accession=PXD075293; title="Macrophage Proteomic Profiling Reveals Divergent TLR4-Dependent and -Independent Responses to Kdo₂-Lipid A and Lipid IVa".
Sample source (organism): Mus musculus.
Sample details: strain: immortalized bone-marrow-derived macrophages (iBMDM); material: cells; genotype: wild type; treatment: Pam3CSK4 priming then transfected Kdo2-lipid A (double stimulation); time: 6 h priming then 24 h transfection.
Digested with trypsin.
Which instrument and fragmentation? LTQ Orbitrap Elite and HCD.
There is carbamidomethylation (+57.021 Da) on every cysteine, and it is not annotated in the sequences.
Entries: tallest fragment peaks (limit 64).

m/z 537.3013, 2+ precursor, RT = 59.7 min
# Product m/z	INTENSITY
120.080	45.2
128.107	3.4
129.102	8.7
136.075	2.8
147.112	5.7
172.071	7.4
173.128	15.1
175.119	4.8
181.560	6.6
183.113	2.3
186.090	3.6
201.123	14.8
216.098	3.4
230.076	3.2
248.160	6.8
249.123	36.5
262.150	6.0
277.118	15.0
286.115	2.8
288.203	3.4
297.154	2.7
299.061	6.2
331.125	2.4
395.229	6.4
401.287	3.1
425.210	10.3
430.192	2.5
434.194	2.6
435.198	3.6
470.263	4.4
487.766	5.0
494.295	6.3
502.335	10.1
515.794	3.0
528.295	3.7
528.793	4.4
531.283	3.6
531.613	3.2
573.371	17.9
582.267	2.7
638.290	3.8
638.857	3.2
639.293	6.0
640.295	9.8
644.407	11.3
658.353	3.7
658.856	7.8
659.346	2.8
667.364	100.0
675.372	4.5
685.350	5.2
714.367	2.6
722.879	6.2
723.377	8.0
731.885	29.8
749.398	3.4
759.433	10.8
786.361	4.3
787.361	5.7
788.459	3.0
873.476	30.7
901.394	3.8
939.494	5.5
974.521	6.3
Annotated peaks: y1 +R at 175.119; y2 +L at 288.203; y3 +I at 401.287; y4 +T at 502.335; y5 +A at 573.371; y6 +A at 644.407; y7 +D at 759.433; y8 +N at 873.476; y9 +T at 974.521; y9(2+) at 487.766; b2 +VT at 201.123; b4 +ND at 430.192; b2-H2O at 183.113; b3-H2O at 297.154; a2 at 173.128; precursor-H2O(2+) at 528.295; internal-TND at 331.125; precursor-H2O(2+) isotope at 528.793
Candidate peptides:
1. VTNDAATILR | almost certain, 99%
Chemical formula: C45H80N14O16 | Calculated mass: 1072.5877 Da | Precursor error: +0.3 ppm | Intensity explained: 26% | Residues the ladder does not order: none